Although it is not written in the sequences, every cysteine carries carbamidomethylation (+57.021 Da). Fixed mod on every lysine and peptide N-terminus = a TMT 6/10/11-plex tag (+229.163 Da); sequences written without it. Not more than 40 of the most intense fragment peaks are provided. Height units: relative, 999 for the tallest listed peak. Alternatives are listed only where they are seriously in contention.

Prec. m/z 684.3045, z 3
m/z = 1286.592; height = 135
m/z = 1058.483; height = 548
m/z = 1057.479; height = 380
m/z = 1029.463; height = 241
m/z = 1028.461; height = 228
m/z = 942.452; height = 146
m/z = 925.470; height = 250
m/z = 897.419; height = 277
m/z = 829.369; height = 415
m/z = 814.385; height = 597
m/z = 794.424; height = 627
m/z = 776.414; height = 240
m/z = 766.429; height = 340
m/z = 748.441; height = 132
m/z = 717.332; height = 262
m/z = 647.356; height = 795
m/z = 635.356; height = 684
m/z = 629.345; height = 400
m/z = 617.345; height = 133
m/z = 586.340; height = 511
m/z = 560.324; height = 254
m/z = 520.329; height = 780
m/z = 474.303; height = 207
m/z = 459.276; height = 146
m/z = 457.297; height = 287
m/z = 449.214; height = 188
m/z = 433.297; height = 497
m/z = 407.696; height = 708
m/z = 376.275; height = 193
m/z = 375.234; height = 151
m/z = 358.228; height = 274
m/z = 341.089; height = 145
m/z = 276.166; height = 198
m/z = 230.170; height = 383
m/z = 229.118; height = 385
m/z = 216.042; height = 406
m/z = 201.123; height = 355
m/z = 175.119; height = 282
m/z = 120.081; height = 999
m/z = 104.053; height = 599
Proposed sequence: TAGTSFMMT(+79.97)PY(+79.97)VVTR
Posterior probability: 0.99
Modified residues: phosphorylation on T9 and phosphorylation on Y11; Calculated monoisotopic mass: 2049.8909 Da; Share of listed intensity explained: 63%; Residues the ladder does not order: T1-G3, M8-T9
Labelled peaks:
120.081,F immonium
647.356,b5
407.696,y6^2+
794.424,b6
104.053,M immonium
814.385,y6
216.042,Y(ph) immonium
629.345,b5-H2O
230.170,tag ion
201.123,internal-VT
766.429,a6
175.119,y1
897.419,y7-H3PO4
717.332,y5
560.324,b4
925.470,b7
1029.463,y8-H3PO4 iso1
776.414,b6-H2O
1028.461,y8-H3PO4
474.303,y4
276.166,y2
449.214,y7-H3PO4^2+
375.234,y3
459.276,b3
341.089,internal-PY(+79.97)

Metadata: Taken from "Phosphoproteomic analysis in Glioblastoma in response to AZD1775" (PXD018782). Sampled organism(s): Homo sapiens. Recorded for this sample: strain: patient-derived xenograft line GBM84; material: glioblastoma xenograft tumour tissue; health: glioblastoma; method: TMT6plex labelling. Enzyme used for proteolysis: trypsin. Fragment ions were generated by HCD.